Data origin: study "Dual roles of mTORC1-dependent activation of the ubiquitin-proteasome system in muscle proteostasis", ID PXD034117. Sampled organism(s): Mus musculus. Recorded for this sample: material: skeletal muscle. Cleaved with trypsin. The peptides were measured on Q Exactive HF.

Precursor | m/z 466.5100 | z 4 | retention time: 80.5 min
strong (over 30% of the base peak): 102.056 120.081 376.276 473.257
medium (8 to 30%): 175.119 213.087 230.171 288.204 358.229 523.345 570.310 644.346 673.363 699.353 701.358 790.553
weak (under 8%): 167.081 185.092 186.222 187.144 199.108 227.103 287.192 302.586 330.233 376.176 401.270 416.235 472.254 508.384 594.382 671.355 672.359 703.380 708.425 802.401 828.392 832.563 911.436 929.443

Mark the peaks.
376.28 y1 | 523.35 y2 | 594.38 y3 | 708.43 y4 | 287.19 b1 | 358.23 b2 | 473.26 b3 | 570.31 b4 | 699.35 b5 | 828.39 b6 | 929.44 b7 | 911.44 b7-H2O | 330.23 a2 | 671.36 a5 | 185.09 int. DP-CO | 199.11 int. PE-CO | 213.09 int. DP | 227.10 int. PE | 102.06 E immonium | 120.08 F immonium | 230.17 whole tag

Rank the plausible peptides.
#1 [+229.1629]-GADPEETILNAFK[+229.1629] (fairly high)

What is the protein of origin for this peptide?
Myosin regulatory light chain 2, ventricular/cardiac muscle isoform (Myl2, P51667), residues 92 to 104.

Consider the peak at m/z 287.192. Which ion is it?
The ion at m/z 287.192 is b1, corresponding to the first residue (G), charge 1+.

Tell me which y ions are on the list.
y1, y2, y3 and y4.

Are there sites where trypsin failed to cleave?
Count: 0.